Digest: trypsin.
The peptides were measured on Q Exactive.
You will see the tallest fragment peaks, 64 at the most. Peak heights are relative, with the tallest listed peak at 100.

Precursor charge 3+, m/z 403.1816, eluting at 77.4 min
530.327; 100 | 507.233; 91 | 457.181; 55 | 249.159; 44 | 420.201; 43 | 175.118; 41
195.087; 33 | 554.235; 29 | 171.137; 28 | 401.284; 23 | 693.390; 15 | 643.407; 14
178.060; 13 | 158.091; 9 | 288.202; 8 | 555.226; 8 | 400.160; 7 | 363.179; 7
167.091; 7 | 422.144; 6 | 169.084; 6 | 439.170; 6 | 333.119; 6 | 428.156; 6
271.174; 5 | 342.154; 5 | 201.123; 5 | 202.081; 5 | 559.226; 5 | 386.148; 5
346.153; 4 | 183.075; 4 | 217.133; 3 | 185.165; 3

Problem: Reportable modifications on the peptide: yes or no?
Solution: No modification to report.

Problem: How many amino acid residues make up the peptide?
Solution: Peptide length = 11 residues.

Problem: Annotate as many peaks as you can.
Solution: 175.118 y1 +R, 363.179 y3 +GM, 420.201 y4 +G, 507.233 y5 +S, 195.087 b2 +GH, 342.154 b3 +F, 457.181 b4 +D, 554.235 b5 +P, 158.091 y1-NH3, 346.153 y3-NH3, 439.170 b4-H2O, 167.091 a2, 202.081 internal SGG, 333.119 internal SGGM, 400.160 internal HFD

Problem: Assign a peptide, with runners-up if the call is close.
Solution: GHFDPFSGGMR 0.99

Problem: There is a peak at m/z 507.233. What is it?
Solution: m/z 507.233 is due to y5, that is, the last 5 residues (SGGMR), charge 1+.